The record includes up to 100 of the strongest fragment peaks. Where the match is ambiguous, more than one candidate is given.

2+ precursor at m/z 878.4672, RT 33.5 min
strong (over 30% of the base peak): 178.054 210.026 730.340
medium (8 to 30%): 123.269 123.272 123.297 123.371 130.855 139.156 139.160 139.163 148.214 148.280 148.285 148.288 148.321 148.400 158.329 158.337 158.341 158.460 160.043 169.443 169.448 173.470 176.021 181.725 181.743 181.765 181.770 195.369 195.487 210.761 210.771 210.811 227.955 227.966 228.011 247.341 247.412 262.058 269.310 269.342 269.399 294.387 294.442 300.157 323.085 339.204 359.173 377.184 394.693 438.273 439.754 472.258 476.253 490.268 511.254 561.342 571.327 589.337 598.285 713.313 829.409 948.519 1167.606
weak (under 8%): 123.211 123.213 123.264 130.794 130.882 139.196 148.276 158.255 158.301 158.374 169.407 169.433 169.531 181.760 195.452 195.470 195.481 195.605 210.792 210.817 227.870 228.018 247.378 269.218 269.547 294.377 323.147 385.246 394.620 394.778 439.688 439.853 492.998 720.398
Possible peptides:
1) LGFTAVPIQVPIGNESN: high
Calculated mass: 1754.9203 Da; Precursor error: -0.3 ppm; Share of listed intensity explained: 18%; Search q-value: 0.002; From protein: Elongation factor G (fusA, Q1Q141); Protein positions: 151-167; Organism: Kuenenia stuttgartiensis; Precursor neutral mass: 1754.920 Da
What each peak is:
- 472.258: b5-H2O
- 490.268: b5
- 561.342: a6
- 571.327: b6-H2O
- 589.337: b6
- 713.313: y7-NH3
- 730.340: y7
- 829.409: y8
- 1167.606: y11

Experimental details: Organism: Candidatus Kuenenia stuttgartensis. The sample: run type: fraction series; strain: CSTR1; material: cell extract; extract: size exclusion fraction F17 (0.5 mL); fraction: F17. Proteins were digested with trypsin. Instrument and fragmentation method: Orbitrap Fusion, HCD.